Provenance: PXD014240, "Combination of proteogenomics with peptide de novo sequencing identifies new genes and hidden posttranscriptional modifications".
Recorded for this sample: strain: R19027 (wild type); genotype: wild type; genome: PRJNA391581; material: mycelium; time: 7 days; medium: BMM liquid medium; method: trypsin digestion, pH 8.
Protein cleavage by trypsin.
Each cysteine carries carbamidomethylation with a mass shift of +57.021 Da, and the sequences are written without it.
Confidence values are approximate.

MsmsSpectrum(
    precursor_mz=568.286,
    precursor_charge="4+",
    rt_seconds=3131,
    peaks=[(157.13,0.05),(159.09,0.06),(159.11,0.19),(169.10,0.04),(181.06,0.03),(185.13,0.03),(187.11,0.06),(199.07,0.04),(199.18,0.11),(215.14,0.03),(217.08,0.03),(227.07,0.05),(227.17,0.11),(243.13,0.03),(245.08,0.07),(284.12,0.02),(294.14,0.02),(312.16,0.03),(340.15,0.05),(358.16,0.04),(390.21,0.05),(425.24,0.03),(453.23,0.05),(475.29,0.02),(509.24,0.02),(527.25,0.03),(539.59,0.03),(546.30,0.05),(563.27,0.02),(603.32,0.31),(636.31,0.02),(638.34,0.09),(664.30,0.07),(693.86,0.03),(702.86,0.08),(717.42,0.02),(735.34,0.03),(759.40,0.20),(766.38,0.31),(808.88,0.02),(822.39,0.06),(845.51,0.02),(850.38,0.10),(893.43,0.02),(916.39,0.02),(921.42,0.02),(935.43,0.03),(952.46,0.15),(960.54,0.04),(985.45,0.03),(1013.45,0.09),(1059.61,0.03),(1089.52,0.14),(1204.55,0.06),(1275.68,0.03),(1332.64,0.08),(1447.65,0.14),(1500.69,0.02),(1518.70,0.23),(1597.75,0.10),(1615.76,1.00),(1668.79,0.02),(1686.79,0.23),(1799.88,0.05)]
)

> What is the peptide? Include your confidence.
EDLLLAPADKDHWYGGVQSR [99%]

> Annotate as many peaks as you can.
157.13 → int. LA-CO
159.09 → imm. W
169.10 → int. AP
185.13 → int. LA
199.18 → int. LL-CO
217.08 → a2
227.07 → b2-H2O
227.17 → int. LL
245.08 → b2
284.12 → int. PAD
340.15 → b3-H2O
358.16 → b3
390.21 → y3
453.23 → b4-H2O
527.25 → int. PADKD
546.30 → y5
603.32 → y6
664.30 → int. PADKDH
766.38 → y7
935.43 → y8-NH3
952.46 → y8
1089.52 → y9
1204.55 → y10
1332.64 → y11
1500.69 → y13-H2O
1518.70 → y13
1597.75 → y14-H2O
1615.76 → y14
1668.79 → y15-H2O
1686.79 → y15
1799.88 → y16

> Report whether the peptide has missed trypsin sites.
It contains 1, located after K10.

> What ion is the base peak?
The signal at m/z 1615.76 corresponds to y14, namely the last 14 residues (PADKDHWYGGVQSR), charge 1+.

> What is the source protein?
Peptidase A1 domain-containing protein (SMACR_07843, A0A8S8ZLD4), residues 394 to 413.